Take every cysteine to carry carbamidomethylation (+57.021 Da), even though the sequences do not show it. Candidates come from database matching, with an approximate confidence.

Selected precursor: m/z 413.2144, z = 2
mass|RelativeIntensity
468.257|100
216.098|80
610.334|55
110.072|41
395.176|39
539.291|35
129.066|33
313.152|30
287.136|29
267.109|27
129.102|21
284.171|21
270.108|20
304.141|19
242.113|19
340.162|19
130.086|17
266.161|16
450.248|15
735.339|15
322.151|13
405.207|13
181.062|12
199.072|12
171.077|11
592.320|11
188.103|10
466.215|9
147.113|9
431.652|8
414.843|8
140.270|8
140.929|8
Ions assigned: y1+ +K = 147.113 | y2+ +H = 284.171 | y4+ +PS = 468.257 | y5+ +A = 539.291 | y6+ +A = 610.334 | b2+ +TN = 216.098 | b3+ +A = 287.136 | b7++ = 340.162 | y1-H2O+ = 129.102 | y1-NH3+ = 130.086 | y2-H2O+ = 266.161 | y4-H2O+ = 450.248 | y6-H2O+ = 592.320 | b2-NH3+ = 199.072 | b3-NH3+ = 270.108 | a2+ = 188.103 | int. PSH-H2O = 304.141 | int. PSH = 322.151 | imm H = 110.072
Candidate sequences: {"TNAAPSHK": "99%"}
Calculated monoisotopic mass: 824.4141 Da; Matched intensity: 69%; Cleavages seen: 5 of 7; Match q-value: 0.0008; Neutral mass: 824.414 Da

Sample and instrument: Enzyme: trypsin. MS/MS on Q Exactive, fragmentation by HCD.